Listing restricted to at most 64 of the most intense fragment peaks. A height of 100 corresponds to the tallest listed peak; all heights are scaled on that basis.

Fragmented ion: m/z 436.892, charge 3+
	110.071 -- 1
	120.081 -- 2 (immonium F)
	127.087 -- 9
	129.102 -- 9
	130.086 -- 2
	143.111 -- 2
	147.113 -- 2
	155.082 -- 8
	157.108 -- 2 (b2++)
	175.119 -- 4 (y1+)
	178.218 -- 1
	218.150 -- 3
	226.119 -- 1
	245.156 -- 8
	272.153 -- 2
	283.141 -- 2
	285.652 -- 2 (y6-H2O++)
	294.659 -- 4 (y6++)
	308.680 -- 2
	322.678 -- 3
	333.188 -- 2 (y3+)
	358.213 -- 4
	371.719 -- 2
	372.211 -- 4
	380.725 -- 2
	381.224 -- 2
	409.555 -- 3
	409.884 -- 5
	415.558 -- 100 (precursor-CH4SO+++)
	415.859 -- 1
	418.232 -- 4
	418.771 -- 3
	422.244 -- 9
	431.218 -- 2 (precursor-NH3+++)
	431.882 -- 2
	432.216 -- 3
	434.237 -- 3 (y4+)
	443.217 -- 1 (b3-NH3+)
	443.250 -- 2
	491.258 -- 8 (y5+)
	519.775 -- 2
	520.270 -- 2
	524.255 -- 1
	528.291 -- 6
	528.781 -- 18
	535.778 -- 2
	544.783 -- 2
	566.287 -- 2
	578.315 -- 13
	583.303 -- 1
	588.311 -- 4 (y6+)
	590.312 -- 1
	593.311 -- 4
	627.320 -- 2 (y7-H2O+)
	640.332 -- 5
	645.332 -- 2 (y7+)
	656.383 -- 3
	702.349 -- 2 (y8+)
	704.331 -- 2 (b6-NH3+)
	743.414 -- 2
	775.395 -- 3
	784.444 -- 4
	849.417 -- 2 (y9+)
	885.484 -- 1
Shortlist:
* RRM(ox)FGGPGTASR (90%)
Molecular formula: C53H89N21O16S | Monoisotopic mass: 1307.6517 Da | Matched intensity: 45% | Protein: Vimentin (VIM, P08670) | Protein positions: 12-23 | Taxon: Homo sapiens | Measured neutral mass: 1307.654 Da | Residues the ladder does not order: A10-S11

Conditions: Sample from Homo sapiens. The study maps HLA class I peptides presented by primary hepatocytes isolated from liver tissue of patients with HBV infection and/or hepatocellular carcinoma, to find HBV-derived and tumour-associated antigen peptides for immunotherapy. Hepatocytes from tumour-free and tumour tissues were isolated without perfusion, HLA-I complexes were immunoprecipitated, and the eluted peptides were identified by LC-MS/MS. Sample details: extract: HLA-I bound peptides (immunoprecipitation). Digestion enzyme: none used. Fragmentation was carried out by HCD, with Orbitrap Fusion Lumos as the instrument.